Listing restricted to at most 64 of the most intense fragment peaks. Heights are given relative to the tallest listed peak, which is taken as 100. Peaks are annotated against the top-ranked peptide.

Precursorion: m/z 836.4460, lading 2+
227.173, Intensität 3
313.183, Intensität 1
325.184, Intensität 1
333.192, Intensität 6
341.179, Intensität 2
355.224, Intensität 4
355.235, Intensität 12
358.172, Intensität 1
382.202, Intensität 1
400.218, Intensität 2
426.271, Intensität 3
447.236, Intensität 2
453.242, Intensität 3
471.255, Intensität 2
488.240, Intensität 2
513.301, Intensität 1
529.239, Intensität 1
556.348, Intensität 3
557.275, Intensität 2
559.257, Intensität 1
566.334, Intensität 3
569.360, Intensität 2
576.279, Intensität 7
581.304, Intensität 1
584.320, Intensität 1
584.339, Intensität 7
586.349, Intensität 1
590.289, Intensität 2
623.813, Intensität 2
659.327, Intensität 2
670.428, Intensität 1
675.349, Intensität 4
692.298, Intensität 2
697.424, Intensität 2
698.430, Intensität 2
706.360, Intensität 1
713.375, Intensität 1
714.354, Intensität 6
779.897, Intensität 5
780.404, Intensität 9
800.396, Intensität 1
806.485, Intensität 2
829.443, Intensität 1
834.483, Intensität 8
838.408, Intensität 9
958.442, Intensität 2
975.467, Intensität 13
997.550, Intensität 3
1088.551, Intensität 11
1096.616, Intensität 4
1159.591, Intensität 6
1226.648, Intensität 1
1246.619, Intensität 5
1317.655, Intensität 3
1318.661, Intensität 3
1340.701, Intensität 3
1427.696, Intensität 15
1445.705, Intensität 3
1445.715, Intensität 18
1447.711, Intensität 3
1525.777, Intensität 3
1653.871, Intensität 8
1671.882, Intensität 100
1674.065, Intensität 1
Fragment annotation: 333.192 -> y(2) +WK | 447.236 -> y(3) +N | 576.279 -> y(4) +E | 675.349 -> y(5) +V | 838.408 -> y(6) +Y | 975.467 -> y(7) +H | 488.240 -> y(7)++ | 1088.551 -> y(8) +L | 1159.591 -> y(9) +A | 1246.619 -> y(10) +S | 623.813 -> y(10)++ | 1317.655 -> y(11) +A | 659.327 -> y(11)++ | 1445.715 -> y(12) +Q | 779.897 -> y(13)++ +L | 227.173 -> b(2) +IL | 355.235 -> b(3) +Q | 426.271 -> b(4) +A | 513.301 -> b(5) +S | 584.339 -> b(6) +A | 697.424 -> b(7) +L | 834.483 -> b(8) +H | 997.550 -> b(9) +Y | 1096.616 -> b(10) +V | 1525.777 -> b(13) +ENW | 559.257 -> y(4)-NH3 | 958.442 -> y(7)-NH3 | 1427.696 -> y(12)-H2O | 714.354 -> y(12)-H2O++ | 566.334 -> b(6)-H2O | 556.348 -> a(6) | 806.485 -> a(8) | 1671.882 -> parent | 358.172 -> QASA internal | 400.218 -> LQAS internal | 529.239 -> HYVE internal | 780.404 -> y(13)++ isotope | 1318.661 -> y(11) isotope
Suggested sequence: ILQASALHYVENWK
Confidence: high, 99%
Modified residues: none | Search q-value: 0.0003 | Protein's organism: Caulobacter vibrioides | Observed mass: 1670.877 Da | Cleavage: one end was not made by the enzyme | Residues the ladder does not order: none

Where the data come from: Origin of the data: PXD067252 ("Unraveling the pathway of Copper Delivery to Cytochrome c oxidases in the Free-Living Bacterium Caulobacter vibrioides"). The sample was prepared from Caulobacter vibrioides NA1000. Sample details: strain: NA1000; material: whole cells. Protease used: trypsin. What were the spectra measured on? timsTOF Pro.